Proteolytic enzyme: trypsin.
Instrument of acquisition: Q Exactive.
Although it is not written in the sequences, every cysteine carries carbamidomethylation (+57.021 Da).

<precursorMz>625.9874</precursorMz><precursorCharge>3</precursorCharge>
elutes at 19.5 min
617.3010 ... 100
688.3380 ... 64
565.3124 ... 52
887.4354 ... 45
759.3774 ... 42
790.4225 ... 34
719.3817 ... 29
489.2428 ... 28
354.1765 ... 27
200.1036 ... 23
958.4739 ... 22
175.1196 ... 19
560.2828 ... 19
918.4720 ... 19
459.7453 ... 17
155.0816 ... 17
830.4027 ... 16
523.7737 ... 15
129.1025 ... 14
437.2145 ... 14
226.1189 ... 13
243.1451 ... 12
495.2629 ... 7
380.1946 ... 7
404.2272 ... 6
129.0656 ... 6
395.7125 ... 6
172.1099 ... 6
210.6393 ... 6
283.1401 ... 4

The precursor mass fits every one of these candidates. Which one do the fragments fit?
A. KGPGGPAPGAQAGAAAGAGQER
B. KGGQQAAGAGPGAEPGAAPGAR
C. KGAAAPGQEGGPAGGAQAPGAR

Candidate A. Looking at matched b and y ions, we get 17 for A, 2 for B and 1 for C.

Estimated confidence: very high
Peak annotations: y1 = 175.12; y4 = 489.24; y5 = 560.28; y6 = 617.30; y7 = 688.34; y8 = 759.38; y8++ = 380.19; y10 = 887.44; y11 = 958.47; b7 = 565.31; b9 = 719.38; b10 = 790.42; b10++ = 395.71; b11 = 918.47; b11++ = 459.75; b12++ = 495.26; b13++ = 523.77; internal-GA = 129.07; internal-GP = 155.08; internal-AQ-CO = 172.11; internal-AQ = 200.10; internal-GPA = 226.12; internal-GGPA = 283.14; internal-PGAQ = 354.18